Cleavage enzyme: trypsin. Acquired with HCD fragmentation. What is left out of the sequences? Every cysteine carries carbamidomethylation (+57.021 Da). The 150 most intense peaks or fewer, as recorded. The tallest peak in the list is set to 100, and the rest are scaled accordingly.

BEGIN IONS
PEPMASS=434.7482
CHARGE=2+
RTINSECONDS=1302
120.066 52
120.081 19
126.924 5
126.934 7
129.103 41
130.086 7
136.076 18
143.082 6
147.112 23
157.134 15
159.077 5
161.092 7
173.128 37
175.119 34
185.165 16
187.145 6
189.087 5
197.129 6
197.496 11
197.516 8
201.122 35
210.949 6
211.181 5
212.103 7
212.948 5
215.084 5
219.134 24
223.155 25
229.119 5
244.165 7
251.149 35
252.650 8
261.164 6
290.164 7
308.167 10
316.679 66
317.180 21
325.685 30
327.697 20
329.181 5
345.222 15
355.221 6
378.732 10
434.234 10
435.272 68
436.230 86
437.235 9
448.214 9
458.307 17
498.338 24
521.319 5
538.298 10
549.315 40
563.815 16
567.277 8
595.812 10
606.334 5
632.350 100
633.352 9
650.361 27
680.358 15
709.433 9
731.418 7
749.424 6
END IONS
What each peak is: 120.07 y1, 219.13 y2, 731.42 y7, 251.15 b2, 308.17 b3, 549.32 b5, 650.36 b6, 325.69 b6++, 749.42 b7, 201.12 y2-H2O, 290.16 b3-H2O, 632.35 b6-H2O, 316.68 b6-H2O++, 223.16 a2, 521.32 a5, 317.18 b6-H2O++ isotope, 633.35 b6-H2O isotope
Potential peptides: {"HIGQITVT": "98%"}
Modifications: none
Molecular formula: C38H65N11O12
Theoretical neutral mass: 867.4814 Da
Mass error: +0.5 ppm
Intensity explained: 42%
Backbone bonds with an ion: 6 of 7
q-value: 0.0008
Species: Stylophora pistillata
Neutral mass: 867.482 Da
Order taken from the database: Q4-I5